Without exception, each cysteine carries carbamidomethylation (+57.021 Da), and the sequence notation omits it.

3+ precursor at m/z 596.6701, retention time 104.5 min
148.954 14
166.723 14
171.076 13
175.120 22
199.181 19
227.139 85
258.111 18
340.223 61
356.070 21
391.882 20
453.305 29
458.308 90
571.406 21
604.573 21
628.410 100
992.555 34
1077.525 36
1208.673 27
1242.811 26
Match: (ac)-ALLLQSETDFGLGLLR
Posterior probability: 90%
Other possibilities: none found
Modifications: acetylation on the N-terminus; Molecular formula: C81H134N20O25; Mass error: +3.1 ppm; Precursor neutral mass: 1786.988 Da
Marked peaks:
y1 175.12
y4 458.31
y6 628.41
b2 227.14
b3 340.22
b4 453.31

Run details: enzyme=trypsin. Fragmented by HCD.